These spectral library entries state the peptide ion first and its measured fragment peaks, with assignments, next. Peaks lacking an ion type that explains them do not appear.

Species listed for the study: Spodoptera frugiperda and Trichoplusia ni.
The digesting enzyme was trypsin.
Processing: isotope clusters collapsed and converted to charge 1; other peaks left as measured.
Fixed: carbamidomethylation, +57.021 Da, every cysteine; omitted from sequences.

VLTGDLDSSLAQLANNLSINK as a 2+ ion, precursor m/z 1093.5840
129.103	9	y1-18
185.165	41	a2
186.088	53	int. AN
213.160	45	b2
261.157	45	y2
274.105	38	int. TGD
299.172	78	int. LAN
374.241	13	y3
387.190	17	int. LTGD
461.272	51	y4
688.404	16	y6
802.444	22	y7
873.478	62	y8
986.564	53	y9
1097.592	24	y10-17
1114.629	47	y10
1185.656	100	y11
1298.747	23	y12
1385.793	15	y13
1472.810	41	y14
1587.816	20	y15
Match confidence: firm

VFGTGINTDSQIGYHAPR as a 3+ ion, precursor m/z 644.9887
120.081	49	Imm-F
136.076	19	Imm-Y
175.120	8	y1
198.088	9	int. NT-18
205.097	6	int. FG
216.099	6	int. NT
219.149	83	a2
247.144	30	b2
272.172	34	y2
304.164	9	b3
343.210	23	y3
444.216	10	b5-18
480.266	23	y4
643.321	7	y5
700.353	100	y6
736.375	6	y13(2+)
756.370	7	y14-17(2+)
764.873	18	y14(2+)
813.444	47	y7
941.499	30	y8
1028.527	52	y9
1143.552	45	y10
1244.609	45	y11
1340.629	20	y12-18
1358.648	63	y12
1686.819	50	y16
Match confidence: firm